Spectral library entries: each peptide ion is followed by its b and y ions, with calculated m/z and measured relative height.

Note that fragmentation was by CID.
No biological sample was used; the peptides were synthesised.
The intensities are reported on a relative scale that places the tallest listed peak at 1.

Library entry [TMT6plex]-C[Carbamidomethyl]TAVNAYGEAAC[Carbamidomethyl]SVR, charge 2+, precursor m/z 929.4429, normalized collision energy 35
361.219; 0.030 (y3+),
390.201; 0.290 (b1+),
491.249; 0.310 (b2+),
506.729; 0.010 (y9++),
521.250; 0.060 (y4+),
562.286; 0.620 (b3+),
592.287; 0.120 (y5+),
661.354; 0.700 (b4+),
663.324; 0.590 (y6+),
684.322; 0.010 (y13++),
734.846; 0.010 (y14++),
775.397; 0.620 (b5+),
792.367; 0.100 (y7+),
846.434; 0.640 (b6+),
849.388; 0.520 (y8+),
1009.497; 0.430 (b7+),
1012.452; 0.500 (y9+),
1066.519; 0.160 (b8+),
1083.489; 0.490 (y10+),
1195.562; 0.450 (b9+),
1197.532; 1.000 (y11+),
1266.599; 0.170 (b10+),
1296.600; 0.480 (y12+),
1337.636; 0.150 (b11+),
1367.637; 0.420 (y13+),
1468.685; 0.490 (y14+),
1497.666; 0.070 (b12+),
1584.698; 0.050 (b13+),
1683.767; 0.110 (b14+)

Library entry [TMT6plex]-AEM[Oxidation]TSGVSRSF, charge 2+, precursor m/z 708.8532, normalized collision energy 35
253.118; 0.068 (y2+),
301.207; 0.305 (b1+),
326.674; 0.017 (y6++),
370.190; 0.034 (y7++),
409.219; 0.119 (y3+),
430.250; 0.796 (b2+),
496.251; 0.186 (y4+),
558.753; 0.034 (y10++),
577.285; 0.169 (b3+),
582.798; 0.848 (b9++),
595.320; 0.119 (y5+),
626.314; 0.593 (b10++),
652.341; 0.288 (y6+),
678.333; 1.000 (b4+),
739.373; 0.475 (y7+),
765.365; 0.153 (b5+),
822.386; 0.220 (b6+),
840.421; 0.339 (y8+),
921.455; 0.458 (b7+),
987.456; 0.356 (y9+),
1008.487; 0.119 (b8+),
1116.499; 0.186 (y10+)

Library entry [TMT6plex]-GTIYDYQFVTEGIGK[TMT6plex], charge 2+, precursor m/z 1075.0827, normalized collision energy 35
376.276; 0.090 (y1+),
388.239; 0.090 (b2+),
433.297; 0.210 (y2+),
501.323; 0.130 (b3+),
546.381; 0.040 (y3+),
603.403; 0.340 (y4+),
604.348; 0.090 (y9++),
664.387; 0.130 (b4+),
732.445; 0.110 (y5+),
779.414; 1.000 (b5+),
833.493; 0.390 (y6+),
931.991; 0.010 (y14++),
932.561; 0.210 (y7+),
942.477; 0.180 (b6+),
1079.630; 0.040 (y8+),
1207.688; 0.110 (y9+),
1217.604; 0.260 (b8+),
1316.672; 0.280 (b9+),
1370.752; 0.610 (y10+),
1417.720; 0.060 (b10+),
1485.779; 0.120 (y11+),
1546.763; 0.140 (b11+),
1603.784; 0.060 (b12+),
1648.842; 0.150 (y12+),
1716.868; 0.100 (b13+),
1761.926; 0.020 (y13+),
1773.890; 0.040 (b14+)

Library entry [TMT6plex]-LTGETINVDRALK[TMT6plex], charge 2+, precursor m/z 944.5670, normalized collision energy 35
343.254; 0.130 (b1+),
376.276; 0.739 (y1+),
489.360; 0.174 (y2+),
501.323; 0.043 (b3+),
522.822; 0.087 (y7++),
560.397; 0.174 (y3+),
629.888; 0.217 (y9++),
630.366; 0.130 (b4+),
664.872; 0.087 (b10++),
694.409; 0.087 (y10++),
700.391; 0.174 (b11++),
716.498; 0.957 (y4+),
722.920; 0.087 (y11++),
731.414; 0.087 (b5+),
756.933; 0.130 (b12++),
773.444; 0.348 (y12++),
831.525; 0.261 (y5+),
844.498; 1.000 (b6+),
958.541; 0.087 (b7+),
1044.636; 0.174 (y7+),
1057.609; 0.174 (b8+),
1157.720; 0.130 (y8+),
1172.636; 0.652 (b9+),
1258.768; 0.087 (y9+),
1328.737; 0.174 (b10+),
1399.774; 0.087 (b11+),
1444.832; 0.087 (y11+),
1512.858; 0.217 (b12+),
1545.880; 0.261 (y12+)